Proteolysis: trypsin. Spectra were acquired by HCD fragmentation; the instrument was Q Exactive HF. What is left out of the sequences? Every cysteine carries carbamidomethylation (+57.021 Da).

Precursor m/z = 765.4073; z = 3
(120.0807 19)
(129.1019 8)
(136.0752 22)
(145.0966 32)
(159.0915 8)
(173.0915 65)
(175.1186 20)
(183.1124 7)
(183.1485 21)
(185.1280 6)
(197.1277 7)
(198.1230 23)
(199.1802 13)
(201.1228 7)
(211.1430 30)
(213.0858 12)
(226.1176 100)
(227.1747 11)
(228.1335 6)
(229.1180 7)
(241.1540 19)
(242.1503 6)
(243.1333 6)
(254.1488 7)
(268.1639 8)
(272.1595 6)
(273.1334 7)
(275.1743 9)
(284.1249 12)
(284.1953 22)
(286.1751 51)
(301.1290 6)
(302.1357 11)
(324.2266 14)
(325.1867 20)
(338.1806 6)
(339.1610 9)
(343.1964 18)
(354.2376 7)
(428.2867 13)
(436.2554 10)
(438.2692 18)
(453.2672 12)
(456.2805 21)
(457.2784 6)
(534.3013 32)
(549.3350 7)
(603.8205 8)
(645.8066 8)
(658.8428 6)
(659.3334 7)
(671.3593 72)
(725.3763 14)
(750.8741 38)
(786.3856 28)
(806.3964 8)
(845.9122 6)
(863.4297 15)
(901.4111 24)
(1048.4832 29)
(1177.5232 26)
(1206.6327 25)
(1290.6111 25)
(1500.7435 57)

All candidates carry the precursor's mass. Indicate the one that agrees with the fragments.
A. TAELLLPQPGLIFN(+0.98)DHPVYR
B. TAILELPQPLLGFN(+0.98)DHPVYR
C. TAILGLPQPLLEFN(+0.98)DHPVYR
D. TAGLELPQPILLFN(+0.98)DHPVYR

C. Number of matched b and y ions: 9 for A, 9 for B, 16 for C and 9 for D.

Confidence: 0.98
Assigned peaks: PQ internal (226.1176), y5 (671.3593), b2 (173.0915), y12 (1500.7435), b3 (286.1751), y12^2+ (750.8741), y4 (534.3013), a2 (145.0966), LP internal (211.1430), y8 (1048.4832), y6 (786.3856), y9 (1177.5232), y10 (1290.6111), y7 (901.4111), PQ-CO internal (198.1230), Imm-Y (136.0752), ILG internal (284.1953), b5 (456.2805), LP-CO internal (183.1485), y1 (175.1186), Imm-F (120.0807), b5-H2O (438.2692), y14^2+ (863.4297), PLL internal (324.2266), a5 (428.2867), IL-CO internal (199.1802), PLLE internal (453.2672), IL internal (227.1747), LPQP internal (436.2554), y13-NH3^2+ (806.3964), y10^2+ (645.8066), b3-H2O (268.1639), PV internal (197.1277), PQPLL internal (549.3350), LE internal (243.1333), y2 (338.1806), AI internal (185.1280)